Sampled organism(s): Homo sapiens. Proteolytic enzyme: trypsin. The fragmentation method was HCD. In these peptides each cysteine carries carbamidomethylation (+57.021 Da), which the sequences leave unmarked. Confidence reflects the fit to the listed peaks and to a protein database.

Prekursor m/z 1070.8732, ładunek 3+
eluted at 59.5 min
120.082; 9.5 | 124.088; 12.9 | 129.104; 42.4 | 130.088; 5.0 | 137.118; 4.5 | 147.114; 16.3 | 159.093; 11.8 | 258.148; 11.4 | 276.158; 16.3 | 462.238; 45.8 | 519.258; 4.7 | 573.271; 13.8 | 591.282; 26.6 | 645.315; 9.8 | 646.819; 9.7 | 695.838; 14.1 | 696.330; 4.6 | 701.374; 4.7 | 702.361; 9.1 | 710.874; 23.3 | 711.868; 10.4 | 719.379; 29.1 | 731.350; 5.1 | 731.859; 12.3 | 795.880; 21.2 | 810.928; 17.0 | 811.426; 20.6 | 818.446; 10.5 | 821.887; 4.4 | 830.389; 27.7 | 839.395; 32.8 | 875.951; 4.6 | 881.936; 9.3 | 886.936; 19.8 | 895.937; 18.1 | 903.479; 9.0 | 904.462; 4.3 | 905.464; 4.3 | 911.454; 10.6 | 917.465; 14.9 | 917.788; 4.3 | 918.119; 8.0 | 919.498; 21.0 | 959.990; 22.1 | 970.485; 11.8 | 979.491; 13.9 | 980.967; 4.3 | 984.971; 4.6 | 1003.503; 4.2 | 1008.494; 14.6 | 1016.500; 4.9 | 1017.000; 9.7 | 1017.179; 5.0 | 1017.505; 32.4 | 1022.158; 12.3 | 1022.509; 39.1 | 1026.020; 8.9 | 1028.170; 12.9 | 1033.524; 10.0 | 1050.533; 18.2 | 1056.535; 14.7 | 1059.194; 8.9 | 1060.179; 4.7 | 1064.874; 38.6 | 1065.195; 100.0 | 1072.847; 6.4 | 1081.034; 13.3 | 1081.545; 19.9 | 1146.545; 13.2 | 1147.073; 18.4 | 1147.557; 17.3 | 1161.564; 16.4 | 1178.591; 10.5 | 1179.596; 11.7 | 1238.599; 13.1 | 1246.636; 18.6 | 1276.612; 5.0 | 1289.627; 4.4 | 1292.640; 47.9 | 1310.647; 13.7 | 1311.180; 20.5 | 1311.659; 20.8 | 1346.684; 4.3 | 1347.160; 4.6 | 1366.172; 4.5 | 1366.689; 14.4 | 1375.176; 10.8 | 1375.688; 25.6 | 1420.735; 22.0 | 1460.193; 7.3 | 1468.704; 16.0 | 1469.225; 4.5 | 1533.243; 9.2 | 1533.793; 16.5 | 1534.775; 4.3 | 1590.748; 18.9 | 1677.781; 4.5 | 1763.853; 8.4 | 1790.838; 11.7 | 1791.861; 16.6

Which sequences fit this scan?
FGGKELRDEEQTAESIKNQMTVKEWEK
Match probability: 99%

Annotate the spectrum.
1065.195 is p-NH3+++, 1292.640 is y(10), 462.238 is y(3), 129.104 is y(1)-H2O, 1064.874 is p-H2O+++, 839.395 is b(15)++, 719.379 is y(5), 830.389 is b(15)-H2O++, 591.282 is y(4), 1375.688 is b(24)++ isotope, 710.874 is y(11)++, 959.990 is b(17)++, 1420.735 is y(11), 795.880 is b(14)++, 919.498 is y(7), 811.426 is y(13)++ isotope, 1081.545 is y(18)-NH3++, 886.936 is b(16)-H2O++, 1590.748 is b(14), 1246.636 is b(22)++, 1050.533 is y(8), 895.937 is b(16)++, 810.928 is y(13)++, 1533.793 is y(12), 1161.564 is b(10), 147.114 is y(1), 276.158 is y(2), 1008.494 is b(18)-NH3++, 1366.689 is b(24)-NH3++, 695.838 is b(12)++, 573.271 is y(4)-H2O, 1310.647 is b(23)++, 1081.034 is b(19)++, 1146.545 is b(20)++, 159.093 is imm W, 1179.596 is y(9) isotope, 1790.838 is b(16), 258.148 is y(2)-H2O, 1375.176 is b(24)++, 1178.591 is y(9), 818.446 is y(6), 1033.524 is y(8)-NH3, 645.315 is b(11)++, 646.819 is y(10)++, 1017.000 is b(18)++, 120.082 is imm F, 702.361 is y(11)-NH3++, 903.479 is b(8), 731.350 is b(13)++, 130.088 is y(1)-NH3, 1016.500 is y(17)-H2O++, 701.374 is y(5)-H2O, 519.258 is b(5), 1366.172 is b(24)-H2O++, 1677.781 is b(15), 1289.627 is b(11), 1346.684 is y(22)++

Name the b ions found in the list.
b5, b8, b10, b11, b12, b13, b14, b15, b16, b17, b18, b19, b20, b22, b23 and b24.

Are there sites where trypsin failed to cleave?
4, namely after K4, R7, K17 and K23.

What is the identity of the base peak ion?
It is p-NH3+++ at m/z 1065.195: the whole peptide after loss of ammonia.

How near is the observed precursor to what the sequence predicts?
Theory gives m/z 1070.8627; the error is then +9.8 ppm.